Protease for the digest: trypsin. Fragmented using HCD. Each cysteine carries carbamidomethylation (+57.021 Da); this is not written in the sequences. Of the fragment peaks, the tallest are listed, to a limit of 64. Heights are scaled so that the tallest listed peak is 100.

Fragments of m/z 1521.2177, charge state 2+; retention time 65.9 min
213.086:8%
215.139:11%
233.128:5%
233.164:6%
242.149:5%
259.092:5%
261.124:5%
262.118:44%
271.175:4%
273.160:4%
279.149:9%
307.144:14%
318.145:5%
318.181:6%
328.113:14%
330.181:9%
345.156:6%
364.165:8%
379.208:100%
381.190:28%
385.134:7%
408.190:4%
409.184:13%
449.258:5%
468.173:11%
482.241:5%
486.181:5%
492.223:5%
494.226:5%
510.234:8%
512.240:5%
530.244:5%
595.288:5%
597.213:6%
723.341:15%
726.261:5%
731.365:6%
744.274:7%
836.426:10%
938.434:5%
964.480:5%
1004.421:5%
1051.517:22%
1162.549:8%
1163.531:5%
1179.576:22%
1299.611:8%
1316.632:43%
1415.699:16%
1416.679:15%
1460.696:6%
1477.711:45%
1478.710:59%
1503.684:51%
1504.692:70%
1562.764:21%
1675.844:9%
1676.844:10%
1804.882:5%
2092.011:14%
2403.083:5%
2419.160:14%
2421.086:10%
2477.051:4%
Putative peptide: GFGFITPDDGTEELFVHQSQIQTDGFR - 90%; else GFGFTIPDDGTEELFVHQSQIQTDGFR - 5%
Modifications: none
Elemental formula: C136H197N35O45
Mass error: +0.2 ppm
Explained intensity: 51%
Bonds covered: 16 of 26
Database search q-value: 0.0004
Residues whose order the peaks leave open: G1-G3, I5-D9, G10-E12, G25-R27
Peak labels under the best match: y3 at 379.21, y4 at 494.23, y5 at 595.29, y6 at 723.34, y7 at 836.43, y8 at 964.48, y9 at 1051.52, y10 at 1179.58, y11 at 1316.63, y12 at 1415.70, y13 at 1562.76, y14 at 1675.84, y15 at 1804.88, y18 at 2092.01, b3 at 262.12, b4 at 409.18, y10-NH3 at 1162.55, y11-NH3 at 1299.61, a4 at 381.19, internal PD at 213.09, internal IT at 215.14, internal QI at 242.15, internal EE at 259.09, internal GFI at 318.18, internal PDD at 328.11, internal PDDG at 385.13, internal PDDGT at 486.18, y14 isotope at 1676.84